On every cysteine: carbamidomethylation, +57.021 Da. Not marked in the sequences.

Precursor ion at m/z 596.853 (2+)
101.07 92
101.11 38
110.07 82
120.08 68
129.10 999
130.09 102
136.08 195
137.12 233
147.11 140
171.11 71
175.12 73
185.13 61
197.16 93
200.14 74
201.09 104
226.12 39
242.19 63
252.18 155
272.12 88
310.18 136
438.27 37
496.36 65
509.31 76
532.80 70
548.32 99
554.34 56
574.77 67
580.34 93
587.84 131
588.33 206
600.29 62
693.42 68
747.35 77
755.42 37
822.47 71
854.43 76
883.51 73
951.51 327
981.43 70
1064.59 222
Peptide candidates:
1) KIEEIAAKYK	near certain
Theoretical neutral mass: 1191.6863 Da
Explained intensity: 66%
Bond coverage: 9 of 9
Source protein: Complement C5 (C5, P01031)
Measured neutral mass: 1191.691 Da
Stretches of unproven order: none
Peak identities: 147.11 -> y1 +K; 310.18 -> y2 +Y; 438.27 -> y3 +K; 509.31 -> y4 +A; 580.34 -> y5 +A; 693.42 -> y6 +I; 822.47 -> y7 +E; 951.51 -> y8 +E; 1064.59 -> y9 +I; 532.80 -> y9^2; 242.19 -> b2 +KI; 755.42 -> b7; 883.51 -> b8 +K; 129.10 -> y1-18; 130.09 -> y1-17; 101.11 -> a1; 587.84 -> precursor-18^2; 588.33 -> precursor-17^2; 185.13 -> IA internal; 200.14 -> AK internal; 136.08 -> imm Y

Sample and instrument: The sample was taken from Homo sapiens. Experimental condition: material: UPS1 protein standard spike-in; dose: 600 fmol UPS1; method: Q Exactive shotgun LC-MS/MS. The proteins were cleaved with trypsin. MS/MS fragmentation: HCD.